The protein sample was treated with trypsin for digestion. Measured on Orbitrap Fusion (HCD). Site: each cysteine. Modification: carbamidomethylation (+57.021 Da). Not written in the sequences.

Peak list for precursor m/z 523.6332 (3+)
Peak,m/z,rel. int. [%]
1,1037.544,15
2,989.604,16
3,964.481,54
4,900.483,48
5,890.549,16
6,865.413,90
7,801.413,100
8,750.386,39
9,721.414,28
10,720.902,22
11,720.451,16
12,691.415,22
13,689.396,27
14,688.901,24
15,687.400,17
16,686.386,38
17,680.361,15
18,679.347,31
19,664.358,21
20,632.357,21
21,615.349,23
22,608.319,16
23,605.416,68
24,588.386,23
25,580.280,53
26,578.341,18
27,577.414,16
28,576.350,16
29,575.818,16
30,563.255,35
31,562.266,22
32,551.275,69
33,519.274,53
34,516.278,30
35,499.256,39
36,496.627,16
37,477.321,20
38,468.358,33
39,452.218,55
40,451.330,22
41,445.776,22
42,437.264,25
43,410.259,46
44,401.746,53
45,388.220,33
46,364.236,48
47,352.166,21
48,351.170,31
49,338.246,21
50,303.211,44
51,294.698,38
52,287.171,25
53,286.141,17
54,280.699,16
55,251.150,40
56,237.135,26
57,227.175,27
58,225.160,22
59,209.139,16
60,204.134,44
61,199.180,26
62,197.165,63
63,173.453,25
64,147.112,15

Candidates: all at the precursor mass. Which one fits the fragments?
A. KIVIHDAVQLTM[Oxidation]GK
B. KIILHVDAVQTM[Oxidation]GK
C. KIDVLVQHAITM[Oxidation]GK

Option B, KIILHVDAVQTM[Oxidation]GK.

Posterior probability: 99%
Peak labels: {"147.112": "y(1)+", "199.180": "int II-CO", "204.134": "y(2)+", "209.139": "int HV-CO", "225.160": "b(2)-NH3+", "227.175": "int II", "237.135": "int HV", "251.150": "int LH", "286.141": "int VDA", "287.171": "y(3)-CH4SO+", "294.698": "b(5)-NH3++", "303.211": "b(5)++", "338.246": "b(3)-NH3+", "351.170": "y(3)+", "352.166": "int HVD", "364.236": "int ILH", "388.220": "y(4)-CH4SO+", "401.746": "b(7)-NH3++", "410.259": "b(7)++", "437.264": "b(8)-NH3++", "445.776": "b(8)++", "451.330": "b(4)-NH3+", "452.218": "y(4)+", "468.358": "b(4)+", "477.321": "int IILH", "516.278": "y(5)-CH4SO+", "519.274": "y(10)-CH4SO++", "551.275": "y(10)++", "562.266": "y(5)-H2O+", "563.255": "y(5)-NH3+", "580.280": "y(5)+", "588.386": "b(5)-NH3+", "605.416": "b(5)+", "615.349": "y(6)-CH4SO+", "632.357": "y(12)-CH4SO++", "664.358": "y(12)++", "679.347": "y(6)+", "686.386": "y(7)-CH4SO+", "688.901": "y(13)-CH4SO++", "720.902": "y(13)++", "750.386": "y(7)+", "801.413": "y(8)-CH4SO+", "865.413": "y(8)+", "890.549": "b(8)+", "900.483": "y(9)-CH4SO+", "964.481": "y(9)+", "1037.544": "y(10)-CH4SO+"}